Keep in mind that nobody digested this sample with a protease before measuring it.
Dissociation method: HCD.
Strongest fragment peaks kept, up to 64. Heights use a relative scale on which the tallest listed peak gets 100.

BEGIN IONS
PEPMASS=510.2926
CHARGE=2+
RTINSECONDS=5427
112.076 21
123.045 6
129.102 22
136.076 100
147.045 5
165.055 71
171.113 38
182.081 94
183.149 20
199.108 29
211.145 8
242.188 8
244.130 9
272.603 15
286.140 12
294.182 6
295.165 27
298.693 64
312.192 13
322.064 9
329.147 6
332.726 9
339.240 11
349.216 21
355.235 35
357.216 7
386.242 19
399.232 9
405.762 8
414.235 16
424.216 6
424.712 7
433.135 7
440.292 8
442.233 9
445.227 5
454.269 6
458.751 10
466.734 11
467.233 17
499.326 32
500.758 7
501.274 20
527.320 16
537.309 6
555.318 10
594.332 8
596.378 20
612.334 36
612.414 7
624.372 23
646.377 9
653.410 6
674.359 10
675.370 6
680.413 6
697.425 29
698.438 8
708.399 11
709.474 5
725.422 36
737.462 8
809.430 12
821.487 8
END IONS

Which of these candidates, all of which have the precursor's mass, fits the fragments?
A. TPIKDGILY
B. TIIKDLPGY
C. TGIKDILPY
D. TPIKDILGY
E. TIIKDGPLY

A fits best. Matched b and y ions stand at 10 for A, 1 for B, 1 for C, 7 for D and 3 for E.

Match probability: 99%
Ion assignments:
- 136.076: imm(Y)
- 171.113: a_2
- 182.081: y_1
- 199.108: b_2
- 286.140: internal DGI
- 294.182: b_3-H2O
- 295.165: y_2
- 312.192: b_3
- 339.240: internal PIK
- 357.216: internal IKD
- 414.235: internal IKDG
- 440.292: b_4
- 454.269: internal PIKD
- 527.320: a_5
- 537.309: b_5-H2O
- 555.318: b_5
- 594.332: b_6-H2O
- 612.334: b_6
- 624.372: internal PIKDGI
- 697.425: a_7
- 708.399: y_6
- 725.422: b_7
- 821.487: y_7